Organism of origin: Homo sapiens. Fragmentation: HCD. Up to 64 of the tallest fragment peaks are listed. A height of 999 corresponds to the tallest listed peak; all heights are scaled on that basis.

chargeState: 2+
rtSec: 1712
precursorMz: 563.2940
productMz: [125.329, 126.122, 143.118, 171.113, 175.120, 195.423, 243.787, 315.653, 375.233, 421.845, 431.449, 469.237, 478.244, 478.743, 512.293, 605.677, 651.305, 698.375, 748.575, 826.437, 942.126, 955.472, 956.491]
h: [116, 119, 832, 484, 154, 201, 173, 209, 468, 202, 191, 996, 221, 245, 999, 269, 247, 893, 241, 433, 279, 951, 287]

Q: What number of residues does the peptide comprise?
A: Residue count: 9.

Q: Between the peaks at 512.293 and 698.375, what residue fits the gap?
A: A gap of 186.082 fits tryptophan (W), residue mass 186.079.

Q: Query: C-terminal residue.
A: R = arginine.

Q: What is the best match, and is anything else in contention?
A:
#1 AVEQWHSLR: confident

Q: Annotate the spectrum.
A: y4 = 512.293, y7-H2O++ = 469.237, y7 = 955.472, y5 = 698.375, a2 = 143.118, b2 = 171.113, y3 = 375.233, y6 = 826.437, y7++ isotope = 478.743, y7++ = 478.244, y1 = 175.120

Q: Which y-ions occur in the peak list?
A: y1, y3, y4, y5, y6 and y7.

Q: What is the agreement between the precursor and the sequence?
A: Calculated m/z 563.2936 implies an error of +0.7 ppm.

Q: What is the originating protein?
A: Synaptotagmin-17 (SYT17, Q9BSW7), residues 450 to 458.

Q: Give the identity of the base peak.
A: The peak at m/z 512.293 comes from y4, that is, the last 4 residues (HSLR), charge 1+.